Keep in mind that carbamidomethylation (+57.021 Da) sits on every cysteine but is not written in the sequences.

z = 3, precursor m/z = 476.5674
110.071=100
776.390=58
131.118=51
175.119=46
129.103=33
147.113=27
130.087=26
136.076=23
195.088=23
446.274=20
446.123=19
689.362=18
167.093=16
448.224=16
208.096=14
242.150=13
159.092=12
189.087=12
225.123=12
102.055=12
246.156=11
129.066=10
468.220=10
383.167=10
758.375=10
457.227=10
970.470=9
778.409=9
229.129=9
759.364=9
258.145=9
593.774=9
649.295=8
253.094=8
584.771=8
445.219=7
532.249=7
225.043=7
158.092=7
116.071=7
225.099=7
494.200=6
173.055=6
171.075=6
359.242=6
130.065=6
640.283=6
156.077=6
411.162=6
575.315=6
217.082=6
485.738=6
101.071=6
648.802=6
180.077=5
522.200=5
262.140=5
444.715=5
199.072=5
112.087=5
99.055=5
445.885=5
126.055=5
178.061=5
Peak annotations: 175.12 is y1 +R | 246.16 is y2 +A | 359.24 is y3 +L | 446.27 is y4 +S | 575.32 is y5 +E | 689.36 is y6 +N | 776.39 is y7 +S | 457.23 is y8++ +H | 970.47 is y9 +G | 485.74 is y9++ | 593.77 is y11++ +SE | 242.15 is b2 +LQ | 158.09 is y1-NH3 | 229.13 is y2-NH3 | 758.38 is y7-H2O | 759.36 is y7-NH3 | 448.22 is y8-H2O++ | 584.77 is y11-H2O++ | 648.80 is y12-H2O++ | 649.30 is y12-NH3++ | 225.12 is b2-NH3 | 167.09 is int GH-CO | 189.09 is int SE-CO | 195.09 is int GH | 199.07 is int SE-H2O | 217.08 is int SE | 225.10 is int HS | 411.16 is int SEGH | 101.07 is imm Q | 102.06 is imm E | 110.07 is imm H | 112.09 is imm R-NH3
Best candidate: LQSEGHSNESLAR
Chance of being right: 99%
Mods: none; Monoisotopic mass: 1426.6801 Da; Precursor error: +0.2 ppm; Explained intensity: 57%; Bond coverage: 10 of 12; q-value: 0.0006

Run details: Protease used: trypsin. Run on Q Exactive, fragmented with HCD.